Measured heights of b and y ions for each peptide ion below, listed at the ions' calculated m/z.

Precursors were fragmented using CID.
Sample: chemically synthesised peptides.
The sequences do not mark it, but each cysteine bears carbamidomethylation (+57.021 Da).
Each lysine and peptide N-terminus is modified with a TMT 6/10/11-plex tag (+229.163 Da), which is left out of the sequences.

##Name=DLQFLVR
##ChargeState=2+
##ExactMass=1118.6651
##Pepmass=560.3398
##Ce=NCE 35
m/z	Int.	Annotation
175.119	25	y1
274.187	6	y2
345.197	51	b1
387.271	4	y3
458.281	13	b2
534.340	12	y4
586.340	54	b3
662.398	16	y5
733.408	93	b4
775.482	79	y6
846.492	100	b5
945.561	67	b6

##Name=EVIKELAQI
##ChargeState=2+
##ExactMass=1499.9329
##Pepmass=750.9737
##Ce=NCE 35
m/z	Int.	Annotation
331.198	4	y3
359.213	11	b1
458.281	10	b2
464.815	11	b4++
529.337	54	b5++
571.365	15	b3
585.879	55	b6++
621.397	99	b7++
685.426	100	b8++
928.623	3	b4
930.582	12	y6
1043.666	9	y7
1057.666	4	b5
1142.735	9	y8
1170.750	5	b6
1241.787	9	b7

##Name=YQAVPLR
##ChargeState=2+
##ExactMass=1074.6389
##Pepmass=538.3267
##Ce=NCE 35
m/z	Int.	Annotation
175.119	16	y1
385.256	15	y3
393.234	13	b1
484.324	6	y4
521.292	12	b2
555.361	10	y5
592.329	35	b3
683.420	24	y6
691.398	100	b4
788.450	5	b5
901.534	36	b6

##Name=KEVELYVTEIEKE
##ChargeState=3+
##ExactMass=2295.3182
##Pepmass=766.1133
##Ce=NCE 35
m/z	Int.	Annotation
358.739	10	b2++
408.273	5	b3++
472.794	29	b4++
505.318	28	y2
529.337	40	b5++
587.428	3	b1
610.868	74	b6++
634.361	45	y3
660.402	100	b7++
710.926	43	b8++
716.471	4	b2
747.445	33	y4
775.448	57	b9++
790.935	2	y11++
815.539	2	b3
831.990	35	b10++
876.488	24	y5
896.511	30	b11++
944.582	5	b4
977.535	54	y6
1057.666	8	b5
1076.604	19	y7
1220.729	6	b6
1239.667	7	y8
1319.797	5	b7
1352.751	2	y9
1481.794	1	y10

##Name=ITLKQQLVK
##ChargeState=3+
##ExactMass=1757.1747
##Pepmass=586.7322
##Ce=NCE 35
m/z	Int.	Annotation
343.254	18	b1
376.276	41	y1
444.302	14	b2
457.826	36	b4++
475.344	31	y2
521.855	28	b5++
557.386	5	b3
601.405	17	y6++
642.426	48	b7++
657.947	10	y7++
691.960	35	b8++
708.471	100	y8++
716.487	12	y4
844.545	11	y5
914.644	1	b4
1042.703	2	b5

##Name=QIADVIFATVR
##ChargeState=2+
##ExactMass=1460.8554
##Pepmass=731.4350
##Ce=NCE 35
m/z	Int.	Annotation
274.187	2	y2
358.229	45	b1
375.235	2	y3
446.272	4	y4
471.313	22	b2
542.350	13	b3
593.341	9	y5
657.377	100	b4
706.425	11	y6
756.445	35	b5
805.493	93	y7
869.529	49	b6
920.520	19	y8
991.557	45	y9
1016.598	15	b7
1087.635	13	b8
1104.641	46	y10
1188.683	5	b9
1287.751	4	b10

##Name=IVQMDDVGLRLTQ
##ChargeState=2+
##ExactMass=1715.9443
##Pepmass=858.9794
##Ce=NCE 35
m/z	Int.	Annotation
343.254	16	b1
344.211	2	y6++
442.323	14	b2
517.309	3	y4
570.381	14	b3
630.393	2	y5
678.879	22	b10++
687.415	9	y6
687.856	2	y12++
701.422	6	b4
735.421	8	b11++
785.945	16	b12++
786.483	100	y7
816.449	52	b5
901.510	46	y8
931.476	88	b6
1016.537	10	y9
1030.544	12	b7
1087.566	8	b8
1147.578	12	y10
1200.650	4	b9
1275.636	11	y11
1374.705	27	y12

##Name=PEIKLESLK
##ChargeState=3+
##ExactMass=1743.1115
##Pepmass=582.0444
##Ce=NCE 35
m/z	Int.	Annotation
188.642	4	y1++
376.276	42	y1
456.266	56	b2
463.807	54	b4++
489.360	15	y2
520.349	54	b5++
569.350	15	b3
584.871	6	b6++
588.392	15	y6++
628.387	35	b7++
644.934	100	y7++
684.929	27	b8++
705.434	31	y4
709.455	15	y8++
818.518	25	y5
926.608	2	b4
1168.734	2	b6
1175.776	2	y6

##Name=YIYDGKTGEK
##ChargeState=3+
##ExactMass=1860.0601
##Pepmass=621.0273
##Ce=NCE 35
m/z	Int.	Annotation
376.276	5	y1
393.234	7	b1
506.318	5	b2
510.826	1	y5++
539.337	100	y6++
562.340	4	y3
596.851	4	y7++
599.847	7	b6++
650.371	2	b7++
663.387	3	y4
669.381	2	b3
678.882	12	b8++
734.924	15	y9++
743.403	7	b9++
784.408	31	b4

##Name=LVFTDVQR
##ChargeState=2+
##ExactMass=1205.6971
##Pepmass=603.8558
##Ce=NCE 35
m/z	Int.	Annotation
175.119	4	y1
303.178	1	y2
343.254	19	b1
402.246	73	y3
442.323	19	b2
517.273	2	y4
589.391	8	b3
618.321	4	y5
690.439	5	b4
765.389	21	y6
805.466	100	b5
864.457	28	y7
904.534	16	b6
1032.593	11	b7

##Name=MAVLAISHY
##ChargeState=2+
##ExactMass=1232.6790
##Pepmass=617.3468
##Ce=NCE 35
m/z	Int.	Annotation
319.140	34	y2
361.211	5	b1
406.172	34	y3
432.248	7	b2
519.256	12	y4
526.810	72	b8++
531.316	14	b3
590.293	9	y5
644.400	26	b4
703.377	3	y6
715.437	61	b5
802.446	6	y7
828.521	83	b6
873.483	3	y8
915.553	100	b7

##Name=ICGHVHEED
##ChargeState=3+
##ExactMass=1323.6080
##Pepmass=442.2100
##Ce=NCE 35
m/z	Int.	Annotation
134.045	9	y1
263.087	3	y2
349.186	19	b4++
383.162	6	y6++
392.130	16	y3
411.672	3	y7++
467.250	75	b6++
531.771	100	b7++
560.306	6	b3
596.293	94	b8++
628.257	6	y5
697.365	6	b4
796.434	16	b5

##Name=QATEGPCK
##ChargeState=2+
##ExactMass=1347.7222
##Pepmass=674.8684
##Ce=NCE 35
m/z	Int.	Annotation
358.229	39	b1
376.276	19	y1
410.215	2	y5++
429.266	36	b2
496.258	1	y7++
530.314	36	b3
536.306	7	y2
633.359	21	y3
659.356	84	b4
690.381	100	y4
716.378	21	b5
819.423	23	y5
920.471	47	y6
973.461	15	b7
991.508	57	y7

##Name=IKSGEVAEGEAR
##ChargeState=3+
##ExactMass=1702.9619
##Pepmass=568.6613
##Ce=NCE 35
m/z	Int.	Annotation
175.119	2	y1
246.156	26	y2
343.254	2	b1
350.760	3	b2++
394.276	2	b3++
422.786	2	b4++
432.220	9	y4
487.308	28	b5++
536.842	11	b6++
561.263	1	y5
572.361	6	b7++
632.300	5	y6
636.882	33	b8++
665.393	12	b9++
681.365	5	y11++
700.512	1	b2
729.914	100	b10++
731.368	18	y7
765.432	12	b11++
917.432	2	y9
973.608	1	b5
1004.464	2	y10